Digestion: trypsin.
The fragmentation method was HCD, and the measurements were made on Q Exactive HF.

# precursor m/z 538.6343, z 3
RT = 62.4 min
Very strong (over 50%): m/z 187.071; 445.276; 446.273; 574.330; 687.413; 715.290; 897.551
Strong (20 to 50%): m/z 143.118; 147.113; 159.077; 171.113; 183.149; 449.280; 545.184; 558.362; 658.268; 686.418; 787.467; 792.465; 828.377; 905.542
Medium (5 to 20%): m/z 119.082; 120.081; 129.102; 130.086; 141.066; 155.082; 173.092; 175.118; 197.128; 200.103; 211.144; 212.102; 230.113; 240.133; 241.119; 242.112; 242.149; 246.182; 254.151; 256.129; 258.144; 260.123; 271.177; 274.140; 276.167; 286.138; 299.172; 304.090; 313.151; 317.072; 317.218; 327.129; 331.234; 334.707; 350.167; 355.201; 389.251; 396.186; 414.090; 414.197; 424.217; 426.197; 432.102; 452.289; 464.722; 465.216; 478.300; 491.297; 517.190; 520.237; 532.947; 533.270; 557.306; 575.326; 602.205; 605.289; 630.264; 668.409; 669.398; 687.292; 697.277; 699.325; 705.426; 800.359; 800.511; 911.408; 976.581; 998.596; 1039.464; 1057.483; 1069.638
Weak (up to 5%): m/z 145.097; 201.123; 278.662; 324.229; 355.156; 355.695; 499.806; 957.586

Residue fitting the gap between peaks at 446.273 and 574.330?
The gap equals 128.057 and corresponds to glutamine (Q), which has a residue mass of 128.059.

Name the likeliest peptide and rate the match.
DAVSATATPILQGITR
Match probability: 99%

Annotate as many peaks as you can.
{"897.551": "y8", "687.413": "y6", "446.273": "y4", "187.071": "b2", "574.330": "y5", "159.077": "a2", "449.280": "y8++", "286.138": "b3", "669.398": "y6-H2O", "299.172": "internal-LQG", "175.118": "y1", "557.306": "y5-NH3", "998.596": "y9", "242.112": "internal-SAT-H2O", "699.325": "b8-H2O", "258.144": "a3", "276.167": "y2", "1069.638": "y10", "260.123": "internal-SAT", "452.289": "internal-PILQ", "389.251": "y3", "256.129": "internal-TAT-H2O", "274.140": "internal-TAT", "426.197": "b5-H2O", "499.806": "y9++", "324.229": "internal-PIL", "278.662": "y5-H2O++"}

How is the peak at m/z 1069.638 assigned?
The annotation at m/z 1069.638 is y10, which stands for the last 10 residues (ATPILQGITR), charge 1+.

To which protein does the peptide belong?
DNA-directed RNA polymerase subunit beta' (rpoC, A0ABY0U333, Maribacter dokdonensis), residues 1339 to 1354.

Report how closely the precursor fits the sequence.
The calculated m/z is 538.6334, so the error is +1.6 ppm.